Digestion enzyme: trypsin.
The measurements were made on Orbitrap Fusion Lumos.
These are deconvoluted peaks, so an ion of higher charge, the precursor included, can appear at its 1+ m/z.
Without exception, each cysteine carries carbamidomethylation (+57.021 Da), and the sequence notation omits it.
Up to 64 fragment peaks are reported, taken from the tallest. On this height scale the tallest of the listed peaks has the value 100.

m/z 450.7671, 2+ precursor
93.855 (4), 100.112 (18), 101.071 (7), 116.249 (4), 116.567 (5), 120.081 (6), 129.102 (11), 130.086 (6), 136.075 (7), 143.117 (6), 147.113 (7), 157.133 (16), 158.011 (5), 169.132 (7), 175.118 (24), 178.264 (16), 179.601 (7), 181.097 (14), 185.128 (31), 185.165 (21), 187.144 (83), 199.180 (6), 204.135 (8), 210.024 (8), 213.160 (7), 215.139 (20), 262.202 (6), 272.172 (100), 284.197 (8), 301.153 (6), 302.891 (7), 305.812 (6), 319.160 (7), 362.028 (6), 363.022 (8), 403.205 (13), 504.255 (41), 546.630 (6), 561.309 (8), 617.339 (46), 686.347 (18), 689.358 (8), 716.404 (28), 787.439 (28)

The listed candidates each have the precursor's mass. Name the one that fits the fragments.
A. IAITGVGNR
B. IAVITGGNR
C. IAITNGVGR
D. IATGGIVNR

B, i.e. IAVITGGNR.

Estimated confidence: 0.99
Fragment assignments:
157.133	a2
175.118	y1
185.128	b2
284.197	b3
403.205	y4
504.255	y5
617.339	y6
716.404	y7
787.439	y8